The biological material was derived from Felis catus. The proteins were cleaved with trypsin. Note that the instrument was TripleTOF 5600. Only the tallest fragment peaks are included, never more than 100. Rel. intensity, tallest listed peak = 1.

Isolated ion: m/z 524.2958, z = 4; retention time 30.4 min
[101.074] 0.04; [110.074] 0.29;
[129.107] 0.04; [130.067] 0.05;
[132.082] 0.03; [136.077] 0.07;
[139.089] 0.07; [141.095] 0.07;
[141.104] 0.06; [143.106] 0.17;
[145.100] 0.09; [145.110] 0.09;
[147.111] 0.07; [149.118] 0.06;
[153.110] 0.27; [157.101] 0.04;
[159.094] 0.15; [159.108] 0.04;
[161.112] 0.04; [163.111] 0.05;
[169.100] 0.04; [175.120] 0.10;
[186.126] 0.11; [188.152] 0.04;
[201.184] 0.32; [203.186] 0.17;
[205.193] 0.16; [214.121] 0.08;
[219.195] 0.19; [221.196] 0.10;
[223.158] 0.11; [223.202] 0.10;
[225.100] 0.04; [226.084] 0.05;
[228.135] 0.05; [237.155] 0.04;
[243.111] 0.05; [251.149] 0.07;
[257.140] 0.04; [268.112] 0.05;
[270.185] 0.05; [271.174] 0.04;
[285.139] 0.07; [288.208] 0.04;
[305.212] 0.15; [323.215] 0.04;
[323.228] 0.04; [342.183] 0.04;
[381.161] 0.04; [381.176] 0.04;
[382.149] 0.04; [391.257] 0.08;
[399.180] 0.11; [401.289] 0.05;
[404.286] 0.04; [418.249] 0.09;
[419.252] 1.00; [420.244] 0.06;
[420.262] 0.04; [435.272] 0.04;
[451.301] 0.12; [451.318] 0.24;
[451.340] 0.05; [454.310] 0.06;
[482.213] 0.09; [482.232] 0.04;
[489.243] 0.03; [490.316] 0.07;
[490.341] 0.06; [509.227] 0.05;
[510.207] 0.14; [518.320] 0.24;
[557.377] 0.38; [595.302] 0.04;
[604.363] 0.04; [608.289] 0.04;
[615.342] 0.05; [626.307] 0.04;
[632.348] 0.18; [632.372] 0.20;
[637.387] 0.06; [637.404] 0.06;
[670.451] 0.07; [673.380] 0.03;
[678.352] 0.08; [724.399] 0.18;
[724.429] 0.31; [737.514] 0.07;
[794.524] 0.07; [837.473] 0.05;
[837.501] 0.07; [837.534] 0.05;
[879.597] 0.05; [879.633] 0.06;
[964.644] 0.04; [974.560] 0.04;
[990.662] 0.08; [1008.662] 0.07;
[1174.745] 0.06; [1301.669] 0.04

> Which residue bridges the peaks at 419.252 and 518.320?
Observed difference: 99.068. Matching residue: valine (V). Residue mass: 99.068.

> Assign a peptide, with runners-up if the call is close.
(+304.21)-NVNVQNFHISWK(+304.21) (confident)

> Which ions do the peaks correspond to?
mz,ion
451.318,y1 +K(+304.21)
637.404,y2 +W
724.429,y3 +S
837.501,y4 +I
974.560,y5 +H
419.252,b1 +(+304.21)-N
518.320,b2 +V
632.372,b3 +N
673.380,y8-H2O^2
615.342,b3-NH3
391.257,a1
604.363,a3
489.243,internal VQNF
110.074,Imm-H
159.094,Imm-W
305.212,tag ion

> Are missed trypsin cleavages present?
No.

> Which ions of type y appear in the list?
y1, y2, y3, y4 and y5.

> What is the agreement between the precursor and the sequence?
The computed m/z is 524.2981; the error is therefore -4.3 ppm.